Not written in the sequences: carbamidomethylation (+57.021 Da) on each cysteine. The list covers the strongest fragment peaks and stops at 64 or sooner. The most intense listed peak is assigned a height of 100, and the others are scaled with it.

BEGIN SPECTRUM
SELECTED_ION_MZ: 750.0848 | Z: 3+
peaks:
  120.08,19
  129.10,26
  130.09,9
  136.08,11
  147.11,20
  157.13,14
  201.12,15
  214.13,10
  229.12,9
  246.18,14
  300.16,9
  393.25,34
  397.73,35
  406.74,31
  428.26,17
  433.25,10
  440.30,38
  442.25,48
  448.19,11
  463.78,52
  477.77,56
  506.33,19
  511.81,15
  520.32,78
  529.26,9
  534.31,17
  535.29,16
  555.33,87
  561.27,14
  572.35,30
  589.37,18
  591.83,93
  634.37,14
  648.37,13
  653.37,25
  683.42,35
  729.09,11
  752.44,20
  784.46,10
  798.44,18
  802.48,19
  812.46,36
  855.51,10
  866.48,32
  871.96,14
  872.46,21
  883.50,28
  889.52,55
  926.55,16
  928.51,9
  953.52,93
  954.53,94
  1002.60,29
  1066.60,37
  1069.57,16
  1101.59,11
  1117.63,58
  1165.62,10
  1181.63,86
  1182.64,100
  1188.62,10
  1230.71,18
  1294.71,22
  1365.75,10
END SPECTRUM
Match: GRIIDKEAAIDISNVM[+15.9949]IFVK (prob. 99%)
Modifications: oxidation on M16
Molecular formula: C100H170N26O30S
Calculated monoisotopic mass: 2247.2297 Da
Error: +1.3 ppm
Bond coverage: 17 of 19
Neutral mass: 2247.233 Da
Residues whose order the peaks leave open: G1-R2
Annotation:
y10 iso1 1182.64
y8 iso1 954.53
y8 953.52
b11^2 591.83
b5 555.33
y10 1181.63
y10-CH4SO 1117.63
b9^2 477.77
y8-CH4SO 889.52
b8^2 442.25
b4 440.30
y9 1066.60
b7 812.46
b7-H2O^2 397.73
b6 683.42
y3 393.25
y7 866.48
b7^2 406.74
y9-CH4SO 1002.60
b8 883.50
y1-H2O 129.10
y5 653.37
y11 1294.71
b16^2 iso1 872.46
y1 147.11
y6 752.44
y4 506.33
imm F 120.08
y7-CH4SO 802.48
b15^2 798.44
y11-CH4SO 1230.71
y5-CH4SO 589.37
b10^2 534.31
internal-IS 201.12
b16^2 871.96
y2 246.18
b12^2 648.37
internal-SNVM[+15.9949] 448.19
y12 1365.75
a8 855.51
b8-H2O^2 433.25
b2 214.13
a7 784.46
b11-NH3 1165.62
y1-NH3 130.09
internal-AID 300.16
b17^2 928.51
internal-ID 229.12

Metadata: Sample species: Borreliella burgdorferi. Sample conditions: run type: fraction series; strain: B31-5A4; extract: total proteome, high pH reversed-phase fractionation; fraction: fraction 13.